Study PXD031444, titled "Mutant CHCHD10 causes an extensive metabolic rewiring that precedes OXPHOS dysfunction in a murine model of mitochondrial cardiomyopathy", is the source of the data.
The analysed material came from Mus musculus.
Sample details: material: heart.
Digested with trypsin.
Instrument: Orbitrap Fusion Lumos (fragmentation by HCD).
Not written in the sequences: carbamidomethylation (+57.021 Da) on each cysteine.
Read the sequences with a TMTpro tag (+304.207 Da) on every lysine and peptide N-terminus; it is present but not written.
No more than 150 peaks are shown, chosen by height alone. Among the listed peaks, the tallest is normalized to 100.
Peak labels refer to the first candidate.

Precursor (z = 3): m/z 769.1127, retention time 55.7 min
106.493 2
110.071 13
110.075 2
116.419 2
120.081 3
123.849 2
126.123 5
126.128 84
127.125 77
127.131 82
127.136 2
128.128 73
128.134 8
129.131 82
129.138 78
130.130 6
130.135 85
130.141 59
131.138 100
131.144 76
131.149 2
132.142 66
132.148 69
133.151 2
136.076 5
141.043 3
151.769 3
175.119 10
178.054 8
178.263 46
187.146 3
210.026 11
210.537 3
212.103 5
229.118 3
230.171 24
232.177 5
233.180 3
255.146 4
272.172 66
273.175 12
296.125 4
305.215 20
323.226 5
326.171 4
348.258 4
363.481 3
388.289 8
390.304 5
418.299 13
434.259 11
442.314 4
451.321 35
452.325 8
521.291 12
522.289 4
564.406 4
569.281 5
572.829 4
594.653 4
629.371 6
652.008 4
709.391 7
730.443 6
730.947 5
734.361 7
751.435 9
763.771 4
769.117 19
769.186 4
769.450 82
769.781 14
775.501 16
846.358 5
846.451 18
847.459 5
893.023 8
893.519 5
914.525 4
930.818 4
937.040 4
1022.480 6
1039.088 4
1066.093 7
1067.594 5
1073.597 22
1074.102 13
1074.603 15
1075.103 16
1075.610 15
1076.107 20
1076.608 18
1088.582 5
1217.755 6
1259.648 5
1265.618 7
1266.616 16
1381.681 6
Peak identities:
451.32: y1 +K
442.31: y2++ +K
1217.76: y5 +GNY
730.44: y7++ +LE
893.02: y10++ +PLD
434.26: b1 +E
521.29: b2 +S
846.45: b5 +PLD
1088.58: b7 +LE
1259.65: b9 +GN
769.12: precursor+++
326.17: int PLD
136.08: imm. Y
305.22: whole tag
126.12: reporter
126.13: reporter
127.13: reporter
127.13: reporter
127.14: reporter
128.13: reporter
128.13: reporter
129.13: reporter
129.14: reporter
130.13: reporter
130.14: reporter
130.14: reporter
131.14: reporter
131.14: reporter
131.15: reporter
132.14: reporter
132.15: reporter
133.15: reporter
452.33: y1 isotope
522.29: b2 isotope
730.95: y7++ isotope
847.46: b5 isotope
893.52: y10++ isotope
Peptide call: ESPLDLEGNYKK
Match probability: 0.99
Mods: only the fixed ones
Calculated monoisotopic mass: 2304.3147 Da
Error: +0.7 ppm
Intensity explained: 64%
Backbone bonds with an ion: 7 of 11
Protein: Schwannomin interacting protein 1 (Schip1, S4R1J0)
Location: 16-27
Precursor neutral mass: 2304.316 Da
Order not shown by the fragments: P3-D5, L6-E7, G8-N9